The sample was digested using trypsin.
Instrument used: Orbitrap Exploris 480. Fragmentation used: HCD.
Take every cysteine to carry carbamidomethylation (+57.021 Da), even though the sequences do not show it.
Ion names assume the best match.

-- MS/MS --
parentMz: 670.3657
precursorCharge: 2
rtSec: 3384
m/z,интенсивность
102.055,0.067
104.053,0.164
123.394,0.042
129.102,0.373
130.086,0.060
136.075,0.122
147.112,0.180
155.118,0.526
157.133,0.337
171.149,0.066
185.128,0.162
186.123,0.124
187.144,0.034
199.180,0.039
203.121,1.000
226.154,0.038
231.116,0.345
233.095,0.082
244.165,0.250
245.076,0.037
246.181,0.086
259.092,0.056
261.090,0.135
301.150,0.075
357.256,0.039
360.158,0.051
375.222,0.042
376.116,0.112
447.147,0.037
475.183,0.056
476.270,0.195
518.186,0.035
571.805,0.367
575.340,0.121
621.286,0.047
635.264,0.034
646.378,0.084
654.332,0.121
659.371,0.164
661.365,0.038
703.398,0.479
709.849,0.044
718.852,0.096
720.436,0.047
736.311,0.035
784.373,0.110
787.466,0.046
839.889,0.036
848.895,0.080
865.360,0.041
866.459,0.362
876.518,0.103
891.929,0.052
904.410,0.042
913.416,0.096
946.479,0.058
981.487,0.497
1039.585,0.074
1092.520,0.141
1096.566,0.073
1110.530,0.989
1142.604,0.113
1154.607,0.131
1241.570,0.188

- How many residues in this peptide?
  A total of 12 residues.

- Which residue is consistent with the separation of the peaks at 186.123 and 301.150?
  Gap of 115.027 observed, consistent with residue mass 115.027 for aspartate (D).

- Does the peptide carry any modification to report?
  Nope.

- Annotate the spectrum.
  129.102: y1-H2O | 130.086: y1-NH3 | 136.075: imm Y | 147.112: y1 | 186.123: b2 | 226.154: y2-H2O | 244.165: y2 | 301.150: b3 | 661.365: precursor-H2O++ | 703.398: y6-NH3 | 876.518: y8 | 1039.585: y9 | 1096.566: b10 | 1154.607: y10

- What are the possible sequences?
  GKDYGVTYVLPK [99%]
Further peaks fit a co-eluting peptide: VMEDYGAVTEVK [z=2] - 231.116: b2 | 246.181: y2 | 360.158: b3 | 375.222: y3 | 475.183: b4 | 476.270: y4 | 575.340: y5 | 646.378: y6 | 866.459: y8 | 981.487: y9 | 1110.530: y10 | 1241.570: y11